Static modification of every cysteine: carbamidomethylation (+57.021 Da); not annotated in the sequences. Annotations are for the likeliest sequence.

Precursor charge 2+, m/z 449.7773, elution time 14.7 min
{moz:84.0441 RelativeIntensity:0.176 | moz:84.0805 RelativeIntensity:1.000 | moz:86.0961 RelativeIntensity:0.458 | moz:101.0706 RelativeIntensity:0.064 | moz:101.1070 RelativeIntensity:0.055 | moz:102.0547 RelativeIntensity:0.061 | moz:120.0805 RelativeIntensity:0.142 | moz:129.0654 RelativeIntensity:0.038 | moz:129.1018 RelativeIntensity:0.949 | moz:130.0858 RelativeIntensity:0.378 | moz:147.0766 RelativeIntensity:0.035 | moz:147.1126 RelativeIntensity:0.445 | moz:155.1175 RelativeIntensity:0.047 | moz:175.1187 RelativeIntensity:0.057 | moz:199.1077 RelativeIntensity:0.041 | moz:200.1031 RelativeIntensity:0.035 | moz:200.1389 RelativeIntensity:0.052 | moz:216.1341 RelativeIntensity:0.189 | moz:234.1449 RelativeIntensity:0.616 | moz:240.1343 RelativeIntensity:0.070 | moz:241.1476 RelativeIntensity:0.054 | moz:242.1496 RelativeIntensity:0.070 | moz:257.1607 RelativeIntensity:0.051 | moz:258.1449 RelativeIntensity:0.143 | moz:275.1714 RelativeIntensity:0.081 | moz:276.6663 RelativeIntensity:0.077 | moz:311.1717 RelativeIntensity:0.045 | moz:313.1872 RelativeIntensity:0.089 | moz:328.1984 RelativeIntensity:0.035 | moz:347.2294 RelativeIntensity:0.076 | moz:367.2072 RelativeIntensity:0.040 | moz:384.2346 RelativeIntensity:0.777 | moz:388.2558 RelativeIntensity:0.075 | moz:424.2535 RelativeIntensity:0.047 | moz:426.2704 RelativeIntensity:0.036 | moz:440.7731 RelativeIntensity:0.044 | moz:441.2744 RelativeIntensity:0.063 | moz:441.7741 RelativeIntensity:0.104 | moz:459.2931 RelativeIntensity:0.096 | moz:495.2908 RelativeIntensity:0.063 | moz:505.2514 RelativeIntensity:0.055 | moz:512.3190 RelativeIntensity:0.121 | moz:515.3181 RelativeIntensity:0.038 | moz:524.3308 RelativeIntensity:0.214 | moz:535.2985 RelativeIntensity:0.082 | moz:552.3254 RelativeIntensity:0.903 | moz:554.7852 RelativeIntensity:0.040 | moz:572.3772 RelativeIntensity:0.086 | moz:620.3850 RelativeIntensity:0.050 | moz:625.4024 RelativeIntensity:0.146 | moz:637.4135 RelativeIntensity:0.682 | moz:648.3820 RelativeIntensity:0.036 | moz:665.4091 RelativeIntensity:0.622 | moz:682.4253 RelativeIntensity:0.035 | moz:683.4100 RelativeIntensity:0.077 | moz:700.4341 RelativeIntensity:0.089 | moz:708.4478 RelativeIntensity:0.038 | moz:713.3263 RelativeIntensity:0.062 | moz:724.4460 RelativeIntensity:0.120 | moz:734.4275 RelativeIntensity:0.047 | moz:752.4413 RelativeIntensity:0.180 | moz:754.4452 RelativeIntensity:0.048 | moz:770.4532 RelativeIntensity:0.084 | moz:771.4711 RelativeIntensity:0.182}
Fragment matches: 147.11 y1 +K; 234.14 y2 +S; 347.23 y3 +I; 515.32 y5 +PA; 384.23 b3 +RLN; 241.15 b4 2+ +P; 552.33 b5 +A; 276.67 b5 2+; 665.41 b6 +I; 752.44 b7 +S; 129.10 y1-H2O; 130.09 y1-NH3; 216.13 y2-H2O; 367.21 b3-NH3; 535.30 b5-NH3; 648.38 b6-NH3; 734.43 b7-H2O; 524.33 a5; 637.41 a6; 724.45 a7; 440.77 precursor-H2O 2+; 84.08 imm. K-NH3; 86.10 imm. L/I; 101.11 imm. K
What it could be: {"RLNPAISK": 0.99}
Modifications: none; Precursor error: +0.5 ppm; Matched intensity: 73%; Bond coverage: 5 of 7; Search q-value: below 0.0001; Source protein: DUF220 domain-containing protein (KIW84_043673, A0A9D4XIY8); Position in protein: 25-32; Species: Pisum sativum; Order not fixed by the main ion series: R1-N3
Likely co-fragmented peptide: KAQLALQK/2 at m/z 450.29, with 200.14 b2; 275.17 y2; 328.20 b3; 388.26 y3; 459.29 y4; 512.32 b5; 572.38 y5; 625.40 b6; 700.43 y6; 771.47 y7

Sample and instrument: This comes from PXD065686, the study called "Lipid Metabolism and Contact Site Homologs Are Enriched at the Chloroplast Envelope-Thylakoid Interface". Species of origin: Lathyrus oleraceus. Recorded for this sample: material: chloroplast membrane fraction; extract: sucrose gradient membrane fraction, in-gel tryptic digest. The protein sample was treated with trypsin for digestion. MS instrument: Orbitrap Eclipse.